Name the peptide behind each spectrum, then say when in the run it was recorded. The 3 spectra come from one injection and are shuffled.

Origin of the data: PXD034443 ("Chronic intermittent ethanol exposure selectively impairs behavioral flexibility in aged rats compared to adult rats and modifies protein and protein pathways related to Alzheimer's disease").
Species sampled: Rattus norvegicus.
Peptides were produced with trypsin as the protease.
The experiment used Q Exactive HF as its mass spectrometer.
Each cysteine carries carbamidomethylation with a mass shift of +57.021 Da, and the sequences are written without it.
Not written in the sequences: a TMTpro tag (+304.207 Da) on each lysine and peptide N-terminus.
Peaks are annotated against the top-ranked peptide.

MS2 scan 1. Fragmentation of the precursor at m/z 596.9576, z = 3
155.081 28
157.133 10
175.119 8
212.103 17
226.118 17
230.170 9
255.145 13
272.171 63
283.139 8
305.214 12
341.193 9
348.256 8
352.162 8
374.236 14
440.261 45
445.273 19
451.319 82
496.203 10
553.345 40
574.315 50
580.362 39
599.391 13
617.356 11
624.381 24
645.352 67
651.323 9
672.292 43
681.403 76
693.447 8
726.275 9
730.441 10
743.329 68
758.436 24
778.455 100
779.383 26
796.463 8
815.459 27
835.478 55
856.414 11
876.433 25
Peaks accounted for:
175.119,y1
272.171,y2
651.323,y5
779.383,y7
876.433,y8
672.292,b3
743.329,b4
856.414,b5
255.145,y2-NH3
341.193,y3-H3PO4
440.261,y4-H3PO4
553.345,y5-H3PO4
624.381,y6-H3PO4
681.403,y7-H3PO4
778.455,y8-H3PO4
835.478,y9-H3PO4
445.273,b2-H3PO4
574.315,b3-H3PO4
645.352,b4-H3PO4
758.436,b5-H3PO4
815.459,b6-H3PO4
155.081,internal GP
212.103,internal GPG
226.118,internal PGA
283.139,internal GPGA
305.214,whole tag
Putative peptide: S[Phospho]AEALGPGALVS[Phospho]PR
Confidence in the match: 99%
Alternatives: nothing close
RT: 102.6 min

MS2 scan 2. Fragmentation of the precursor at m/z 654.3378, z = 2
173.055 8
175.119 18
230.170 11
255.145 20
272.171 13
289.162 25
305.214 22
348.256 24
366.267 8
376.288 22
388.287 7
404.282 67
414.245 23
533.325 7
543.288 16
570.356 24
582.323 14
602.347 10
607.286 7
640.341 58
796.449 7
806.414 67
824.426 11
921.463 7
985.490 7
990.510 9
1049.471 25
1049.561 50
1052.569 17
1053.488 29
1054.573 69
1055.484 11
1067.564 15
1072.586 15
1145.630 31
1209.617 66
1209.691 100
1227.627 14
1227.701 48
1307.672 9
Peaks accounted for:
175.119,y1
272.171,y2
414.245,y4
543.288,y5
640.341,y6
404.282,b1
255.145,y2-NH3
806.414,y8-H3PO4
570.356,b3-H3PO4
796.449,b5-H3PO4
376.288,a1
1307.672,precursor
305.214,whole tag
Putative peptide: VPS[Phospho]PEAAPR
Confidence in the match: 99%
Alternatives: nothing close
RT: 58.0 min

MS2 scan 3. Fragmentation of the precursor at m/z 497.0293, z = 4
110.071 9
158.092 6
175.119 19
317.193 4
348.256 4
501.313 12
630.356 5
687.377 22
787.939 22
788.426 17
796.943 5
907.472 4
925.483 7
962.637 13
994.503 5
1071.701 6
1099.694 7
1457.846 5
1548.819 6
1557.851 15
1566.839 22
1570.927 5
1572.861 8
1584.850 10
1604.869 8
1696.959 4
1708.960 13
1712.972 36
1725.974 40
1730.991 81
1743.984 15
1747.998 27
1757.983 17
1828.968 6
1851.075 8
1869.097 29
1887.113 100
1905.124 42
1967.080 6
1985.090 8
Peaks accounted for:
175.119,y1
317.193,y3
501.313,y5
630.356,y6
687.377,y7
788.426,y8
925.483,y9
158.092,y1-NH3
907.472,y9-H2O
994.503,y10-H3PO4
962.637,b3-H3PO4
1099.694,b4-H3PO4
1457.846,b8-H3PO4
1570.927,b9-H3PO4
1985.090,precursor
110.071,imm H
Putative peptide: RKS[Phospho]HTGEAIAAR
Confidence in the match: 99%
Alternatives: nothing close
RT: 28.7 min